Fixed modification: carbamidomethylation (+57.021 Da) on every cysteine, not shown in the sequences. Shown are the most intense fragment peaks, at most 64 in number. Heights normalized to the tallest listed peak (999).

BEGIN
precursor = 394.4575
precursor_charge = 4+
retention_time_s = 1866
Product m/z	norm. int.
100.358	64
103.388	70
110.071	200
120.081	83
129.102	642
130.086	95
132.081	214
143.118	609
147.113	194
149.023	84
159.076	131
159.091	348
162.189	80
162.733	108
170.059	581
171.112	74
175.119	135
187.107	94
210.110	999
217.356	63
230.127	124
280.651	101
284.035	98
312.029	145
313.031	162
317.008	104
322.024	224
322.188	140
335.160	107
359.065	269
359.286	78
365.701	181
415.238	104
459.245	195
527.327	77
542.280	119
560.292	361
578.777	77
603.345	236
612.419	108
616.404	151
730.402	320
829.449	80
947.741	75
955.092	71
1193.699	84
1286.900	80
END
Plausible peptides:
1. WSKQTDVGITHFR (99%)
PTMs: none | Molecular formula: C71H107N21O20 | Theoretical neutral mass: 1573.8001 Da | Precursor mass error: +0.5 ppm | Matched intensity: 28% | Taxon: Homo sapiens | Precursor neutral mass: 1573.801 Da | Residues whose order the peaks leave open: W1-D6, G8-I9
Peak identities:
| m/z | ion |
|---|---|
| 110.071 | Imm-H |
| 120.081 | Imm-F |
| 159.091 | Imm-W |
| 175.119 | y1 |
| 230.127 | y3++ |
| 280.651 | y4++ |
| 322.188 | y2 |
| 365.701 | y6++ |
| 415.238 | y7++ |
| 459.245 | y3 |
| 542.280 | y4-H2O |
| 560.292 | y4 |
| 730.402 | y6 |

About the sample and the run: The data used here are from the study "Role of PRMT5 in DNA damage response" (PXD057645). Organism(s): Homo sapiens. The proteins were cleaved with trypsin. Peptides were fragmented with HCD and the spectra were recorded on Orbitrap Exploris 240.